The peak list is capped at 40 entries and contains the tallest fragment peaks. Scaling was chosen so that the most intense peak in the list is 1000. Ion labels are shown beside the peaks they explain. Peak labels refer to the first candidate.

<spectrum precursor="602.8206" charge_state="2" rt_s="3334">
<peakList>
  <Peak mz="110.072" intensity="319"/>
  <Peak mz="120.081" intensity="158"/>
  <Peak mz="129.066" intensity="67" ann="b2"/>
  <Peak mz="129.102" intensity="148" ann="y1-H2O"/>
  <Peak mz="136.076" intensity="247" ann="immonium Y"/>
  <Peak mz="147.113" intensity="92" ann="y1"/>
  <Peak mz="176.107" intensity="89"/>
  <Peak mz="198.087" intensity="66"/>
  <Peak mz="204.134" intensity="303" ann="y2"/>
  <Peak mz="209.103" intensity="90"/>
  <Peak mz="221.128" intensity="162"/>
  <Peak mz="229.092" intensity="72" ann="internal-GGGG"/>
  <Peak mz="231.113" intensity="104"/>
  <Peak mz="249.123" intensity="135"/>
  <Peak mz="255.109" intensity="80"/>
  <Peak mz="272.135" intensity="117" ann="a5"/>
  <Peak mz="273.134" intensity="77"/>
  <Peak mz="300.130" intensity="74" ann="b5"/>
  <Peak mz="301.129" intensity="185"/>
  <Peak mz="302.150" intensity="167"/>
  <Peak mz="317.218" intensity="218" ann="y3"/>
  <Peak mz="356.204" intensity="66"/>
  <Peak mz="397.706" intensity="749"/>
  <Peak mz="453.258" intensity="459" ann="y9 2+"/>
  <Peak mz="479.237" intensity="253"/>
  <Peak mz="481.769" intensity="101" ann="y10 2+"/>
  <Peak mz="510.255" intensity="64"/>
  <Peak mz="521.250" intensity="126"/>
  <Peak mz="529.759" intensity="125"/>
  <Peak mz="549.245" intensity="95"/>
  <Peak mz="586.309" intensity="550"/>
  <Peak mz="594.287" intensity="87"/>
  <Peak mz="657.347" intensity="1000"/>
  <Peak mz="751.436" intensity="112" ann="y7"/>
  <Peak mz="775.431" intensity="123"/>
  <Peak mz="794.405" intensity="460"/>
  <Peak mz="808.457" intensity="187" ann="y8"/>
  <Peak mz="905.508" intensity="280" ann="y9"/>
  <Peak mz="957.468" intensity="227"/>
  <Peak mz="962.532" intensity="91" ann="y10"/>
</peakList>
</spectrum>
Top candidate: AGGGGPGGYTILGK (very high, 99%)
Modifications: none
Calculated mass: 1203.6248 Da
Error: +1.5 ppm
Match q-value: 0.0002
Protein match: Uncharacterized protein (A0A0F7SNV9)
Order not shown by the fragments: A1-G2, G8-I11

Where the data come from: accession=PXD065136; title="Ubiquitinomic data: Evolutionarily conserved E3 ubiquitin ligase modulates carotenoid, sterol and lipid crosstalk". The sample material stems from Phaffia rhodozyma. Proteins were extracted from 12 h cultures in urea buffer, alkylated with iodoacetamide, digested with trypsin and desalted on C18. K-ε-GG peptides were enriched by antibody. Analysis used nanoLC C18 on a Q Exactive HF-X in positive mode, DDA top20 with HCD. The protease used was trypsin. The measurements used Q Exactive HF-X as the mass spectrometer and HCD for fragmentation.